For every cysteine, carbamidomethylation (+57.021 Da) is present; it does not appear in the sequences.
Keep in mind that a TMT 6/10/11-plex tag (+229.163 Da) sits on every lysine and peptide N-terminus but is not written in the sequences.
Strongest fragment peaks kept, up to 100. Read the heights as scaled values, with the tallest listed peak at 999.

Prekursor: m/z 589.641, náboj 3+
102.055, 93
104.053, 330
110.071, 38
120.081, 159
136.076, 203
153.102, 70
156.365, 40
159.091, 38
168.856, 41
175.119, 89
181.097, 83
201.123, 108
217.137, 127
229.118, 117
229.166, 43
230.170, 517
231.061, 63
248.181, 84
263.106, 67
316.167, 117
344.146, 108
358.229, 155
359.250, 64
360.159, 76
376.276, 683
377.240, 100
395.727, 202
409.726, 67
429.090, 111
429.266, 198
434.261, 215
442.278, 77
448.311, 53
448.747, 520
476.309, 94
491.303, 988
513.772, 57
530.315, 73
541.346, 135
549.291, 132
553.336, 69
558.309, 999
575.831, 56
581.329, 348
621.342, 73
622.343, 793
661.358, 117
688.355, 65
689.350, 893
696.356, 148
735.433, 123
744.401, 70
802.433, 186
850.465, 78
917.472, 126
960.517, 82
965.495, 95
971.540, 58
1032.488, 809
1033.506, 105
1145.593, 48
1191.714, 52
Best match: QAEMLDDLMDK (confident, 99%)
Formula: C69[13C]8H129N15[15N]2O25S2; Explained intensity: 63%; Bond coverage: 9 of 10; Residues whose order the peaks leave open: none
Fragment matches: [(102.055, "imm(E)"), (104.053, "imm(M)"), (201.123, "int. LD-CO"), (229.118, "int. LD"), (230.170, "whole tag"), (231.061, "int. DD"), (344.146, "int. LDD"), (358.229, "b1"), (359.250, "y1-NH3"), (360.159, "int. MLD"), (376.276, "y1"), (429.266, "b2"), (491.303, "y2"), (530.315, "a3"), (558.309, "b3"), (622.343, "y3"), (661.358, "a4"), (689.350, "b4"), (735.433, "y4"), (802.433, "b5"), (1032.488, "b7")]

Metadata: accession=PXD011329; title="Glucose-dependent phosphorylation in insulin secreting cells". Source organism: Rattus norvegicus. Sample conditions: strain: INS-1E; material: cell lysate; medium: Krebs-Ringer bicarbonate HEPES buffer; multiplexed conditions: high glucose 16.7 mM and low glucose 2.5 mM at 5, 30 and 60 min. Proteolysis was carried out with trypsin. Instrument = LTQ Orbitrap Elite.